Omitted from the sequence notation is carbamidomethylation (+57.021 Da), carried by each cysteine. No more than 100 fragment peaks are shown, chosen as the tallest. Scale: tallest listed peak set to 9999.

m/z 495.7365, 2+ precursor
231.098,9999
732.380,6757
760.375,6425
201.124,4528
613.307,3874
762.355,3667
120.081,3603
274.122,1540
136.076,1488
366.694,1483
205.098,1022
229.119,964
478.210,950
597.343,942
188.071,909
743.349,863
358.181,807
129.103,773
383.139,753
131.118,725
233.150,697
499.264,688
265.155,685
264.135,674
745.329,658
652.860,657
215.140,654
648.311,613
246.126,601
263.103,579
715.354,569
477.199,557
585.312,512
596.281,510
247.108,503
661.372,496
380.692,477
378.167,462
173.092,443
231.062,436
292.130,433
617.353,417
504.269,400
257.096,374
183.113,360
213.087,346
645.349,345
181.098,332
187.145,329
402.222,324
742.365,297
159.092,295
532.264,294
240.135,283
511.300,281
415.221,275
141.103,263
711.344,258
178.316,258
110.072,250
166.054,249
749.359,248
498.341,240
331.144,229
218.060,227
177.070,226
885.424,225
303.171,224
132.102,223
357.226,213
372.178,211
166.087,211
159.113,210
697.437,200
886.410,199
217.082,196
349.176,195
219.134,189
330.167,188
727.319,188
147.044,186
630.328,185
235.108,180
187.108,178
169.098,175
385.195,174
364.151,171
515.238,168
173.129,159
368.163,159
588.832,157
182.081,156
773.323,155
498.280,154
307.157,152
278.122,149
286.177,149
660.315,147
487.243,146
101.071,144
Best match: DLNRNFPD [near certain, 99%]
PTMs: none | Precursor error: +1.8 ppm | Cleavages seen: 5 of 7 | Specificity: one end was not made by the enzyme | Order not fixed by the main ion series: D1-L2, P7-D8
Annotated peaks: 231.098 = y2; 732.380 = a6; 760.375 = b6; 201.124 = a2; 613.307 = b5; 762.355 = y6; 120.081 = Imm-F; 229.119 = b2; 743.349 = b6-NH3; 499.264 = b4; 745.329 = y6-NH3; 648.311 = y5; 585.312 = a5; 596.281 = b5-NH3; 380.692 = b6++; 378.167 = y3; 213.087 = y2-H2O; 742.365 = b6-H2O; 532.264 = int. NRNF; 372.178 = b6-NH3++; 385.195 = int. NRN; 498.280 = int. LNRN; 307.157 = b5++

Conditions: Taxon: Homo sapiens. Sample conditions: method: Orbitrap Fusion Lumos, chymotrypsin digest, EThcD. Cleaved with chymotrypsin. Peptides were fragmented with HCD.